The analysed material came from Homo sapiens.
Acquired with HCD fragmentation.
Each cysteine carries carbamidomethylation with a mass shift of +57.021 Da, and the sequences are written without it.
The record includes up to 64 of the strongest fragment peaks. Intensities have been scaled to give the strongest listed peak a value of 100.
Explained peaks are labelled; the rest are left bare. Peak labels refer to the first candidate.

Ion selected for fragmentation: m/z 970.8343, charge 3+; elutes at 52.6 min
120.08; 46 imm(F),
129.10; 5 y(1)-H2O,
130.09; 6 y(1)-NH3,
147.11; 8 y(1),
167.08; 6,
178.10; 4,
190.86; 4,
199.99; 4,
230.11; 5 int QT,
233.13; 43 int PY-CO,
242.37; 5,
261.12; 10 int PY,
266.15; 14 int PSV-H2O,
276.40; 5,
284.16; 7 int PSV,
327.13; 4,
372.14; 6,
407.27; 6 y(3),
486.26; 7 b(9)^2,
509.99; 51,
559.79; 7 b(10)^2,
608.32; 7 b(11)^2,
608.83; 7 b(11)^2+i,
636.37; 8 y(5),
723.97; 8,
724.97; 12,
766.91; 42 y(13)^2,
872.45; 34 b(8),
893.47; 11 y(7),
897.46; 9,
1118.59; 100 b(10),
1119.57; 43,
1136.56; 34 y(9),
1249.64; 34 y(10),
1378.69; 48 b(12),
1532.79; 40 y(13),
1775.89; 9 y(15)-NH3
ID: KGQLTTDQVFPYPSVLNEEQTQFLK
Match probability: 90%
Also possible: -
Mods: none
Chemical formula: C132H204N32O42
Matched intensity: 77%
From protein: Very long-chain specific acyl-CoA dehydrogenase, mitochondrial (ACADVL, P49748)
Organism: Homo sapiens
Residues whose order the peaks leave open: K1-Q8, P13-V15, N17-E18, E19-Q20, T21-Q22, F23-L24